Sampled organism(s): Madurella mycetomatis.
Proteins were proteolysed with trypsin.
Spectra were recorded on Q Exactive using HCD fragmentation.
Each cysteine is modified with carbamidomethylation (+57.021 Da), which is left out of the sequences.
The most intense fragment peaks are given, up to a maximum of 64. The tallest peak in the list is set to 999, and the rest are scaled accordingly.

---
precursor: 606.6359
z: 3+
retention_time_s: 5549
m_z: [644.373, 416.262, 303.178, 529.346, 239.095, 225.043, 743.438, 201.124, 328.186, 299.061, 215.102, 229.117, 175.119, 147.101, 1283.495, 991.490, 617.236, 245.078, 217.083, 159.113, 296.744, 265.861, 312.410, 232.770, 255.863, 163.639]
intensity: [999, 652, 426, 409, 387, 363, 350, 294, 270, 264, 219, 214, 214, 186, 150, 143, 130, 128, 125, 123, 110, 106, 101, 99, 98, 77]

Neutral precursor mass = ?
Taking the proton mass 1.00728 off the m/z and then multiplying by 3 gives 1816.886 Da.

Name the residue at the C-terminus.
R, that is, arginine.

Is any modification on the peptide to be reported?
Nope.

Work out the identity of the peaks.
y1 +R (175.12), y3 +AG (303.18), y4 +L (416.26), y5 +I (529.35), y6 +D (644.37), y7 +V (743.44), b2 +VD (215.10), b3 +L (328.19), internal-DL-CO (201.12), internal-TD (217.08), internal-DL (229.12), internal-DE (245.08)

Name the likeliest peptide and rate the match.
VDLMDEGTDVVDILAGR
Chance of being right: 99%

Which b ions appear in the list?
b2 and b3.

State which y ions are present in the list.
y1, y3, y4, y5, y6 and y7.

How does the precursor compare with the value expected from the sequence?
A theoretical m/z of 606.6365 puts the error at -1.0 ppm.

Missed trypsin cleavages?
No.